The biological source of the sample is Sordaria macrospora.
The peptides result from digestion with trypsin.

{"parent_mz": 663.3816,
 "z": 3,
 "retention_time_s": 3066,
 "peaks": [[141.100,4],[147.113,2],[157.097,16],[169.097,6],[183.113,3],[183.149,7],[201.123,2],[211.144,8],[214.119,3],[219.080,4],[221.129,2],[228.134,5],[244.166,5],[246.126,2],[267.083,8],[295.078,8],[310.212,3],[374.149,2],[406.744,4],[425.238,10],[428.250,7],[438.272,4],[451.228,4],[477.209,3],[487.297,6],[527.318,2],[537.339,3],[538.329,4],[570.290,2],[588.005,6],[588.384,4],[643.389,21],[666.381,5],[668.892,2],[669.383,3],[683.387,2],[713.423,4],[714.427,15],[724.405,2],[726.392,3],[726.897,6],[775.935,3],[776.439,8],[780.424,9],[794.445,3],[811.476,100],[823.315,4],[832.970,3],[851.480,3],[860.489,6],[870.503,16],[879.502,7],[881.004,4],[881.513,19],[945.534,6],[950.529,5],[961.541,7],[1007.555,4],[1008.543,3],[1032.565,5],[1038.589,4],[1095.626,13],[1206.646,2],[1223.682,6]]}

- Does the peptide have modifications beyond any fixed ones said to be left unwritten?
  Nope.

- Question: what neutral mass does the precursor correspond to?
  Using (m/z − 1.00728) × 3, the mass is 1987.123 Da.

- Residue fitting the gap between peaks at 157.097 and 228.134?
  Delta = 71.037; match: alanine (A) (residue mass 71.037).

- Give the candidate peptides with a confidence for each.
  VGAPLVDIQGGVAPAGVSRPK
ID confidence: high, 99%

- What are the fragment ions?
  147.113: y_1
244.166: y_2
487.297: y_4
643.389: y_6
714.427: y_7
811.476: y_8
1095.626: y_12
1223.682: y_13
668.892: y_14²⁺
726.392: y_15²⁺
775.935: y_16²⁺
881.004: y_18²⁺
157.097: b_2
228.134: b_3
438.272: b_5
537.339: b_6
950.529: b_10
1007.555: b_11
794.445: y_8-NH3
1206.646: y_13-NH3
169.097: int. AP
183.149: int. PL-CO
211.144: int. PL
214.119: int. GGV
310.212: int. PLV
425.238: int. PLVD
666.381: int. PLVDIQ

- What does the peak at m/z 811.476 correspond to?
  Ion: y_8. m/z: 811.476. Corresponds to the last 8 residues (PAGVSRPK), charge 1+.